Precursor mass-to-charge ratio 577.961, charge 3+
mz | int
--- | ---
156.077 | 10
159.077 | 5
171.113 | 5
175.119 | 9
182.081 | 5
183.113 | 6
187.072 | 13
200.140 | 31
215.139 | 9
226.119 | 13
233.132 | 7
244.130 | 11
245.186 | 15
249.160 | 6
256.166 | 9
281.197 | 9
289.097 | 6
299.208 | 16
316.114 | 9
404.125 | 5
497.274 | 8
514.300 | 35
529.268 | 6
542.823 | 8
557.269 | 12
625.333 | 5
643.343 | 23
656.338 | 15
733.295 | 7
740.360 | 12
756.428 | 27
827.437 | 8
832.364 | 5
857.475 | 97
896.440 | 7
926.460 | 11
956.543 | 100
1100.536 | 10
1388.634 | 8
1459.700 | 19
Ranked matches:
* AADKGNVSNKDC[+57.0215]AGVIL | probable
Modifications: carbamidomethylation on C12
Chemical formula: C71H122N22O26S
From protein: Isovaleryl-CoA dehydrogenase, mitochondrial (ivd-1, G5EEH6)
Location: 341-357
Organism: Caenorhabditis elegans
Peptide ends: one end was not made by the enzyme
Stretches of unproven order: A1-N6, S8-D11, C12-G14
Annotation: y2 at 245.19 | b6 at 557.27 | b7 at 656.34 | b11 at 1100.54 | b14 at 1388.63

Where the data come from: Organism of origin: Caenorhabditis elegans. Sample details: strain: syp-4::ha(ie29); gfp::cosa-1(meIs8); genotype: HA-tagged SYP-4, GFP-tagged COSA-1; material: meiotic nuclei from germline; time: young adult (48 hours after L1); medium: peptone-enriched nematode growth medium with E. coli OP50; treatment: bait: anti-HA antibody (SYP-4::HA); extract: anti-HA immunoprecipitation, in-gel digestion. The digestion used chymotrypsin.